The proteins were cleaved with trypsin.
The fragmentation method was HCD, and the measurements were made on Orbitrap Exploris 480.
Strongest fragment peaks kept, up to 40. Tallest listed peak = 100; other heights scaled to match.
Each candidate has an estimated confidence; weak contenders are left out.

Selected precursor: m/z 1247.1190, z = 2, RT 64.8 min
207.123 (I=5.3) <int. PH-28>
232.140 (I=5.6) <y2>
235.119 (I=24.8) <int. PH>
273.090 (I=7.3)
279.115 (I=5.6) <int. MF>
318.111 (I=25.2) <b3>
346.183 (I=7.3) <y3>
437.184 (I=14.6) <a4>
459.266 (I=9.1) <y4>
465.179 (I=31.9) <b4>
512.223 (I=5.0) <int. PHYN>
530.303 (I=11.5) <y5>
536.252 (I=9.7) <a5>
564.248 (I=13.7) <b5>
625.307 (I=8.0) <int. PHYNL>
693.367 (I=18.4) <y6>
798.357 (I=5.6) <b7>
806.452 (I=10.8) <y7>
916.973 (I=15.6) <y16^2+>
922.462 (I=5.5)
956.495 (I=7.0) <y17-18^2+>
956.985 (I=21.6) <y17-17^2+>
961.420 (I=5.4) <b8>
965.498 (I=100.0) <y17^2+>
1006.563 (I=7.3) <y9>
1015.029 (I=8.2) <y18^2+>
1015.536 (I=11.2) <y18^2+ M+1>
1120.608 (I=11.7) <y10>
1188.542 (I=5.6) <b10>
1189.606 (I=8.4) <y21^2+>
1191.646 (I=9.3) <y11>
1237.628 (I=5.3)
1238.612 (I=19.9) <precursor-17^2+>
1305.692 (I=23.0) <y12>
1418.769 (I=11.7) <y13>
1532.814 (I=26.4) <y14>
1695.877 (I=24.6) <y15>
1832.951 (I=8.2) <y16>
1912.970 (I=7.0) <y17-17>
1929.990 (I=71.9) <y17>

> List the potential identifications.
N[Deamidated]AMFVPHYNLNANSIIYALNGR, probability 99%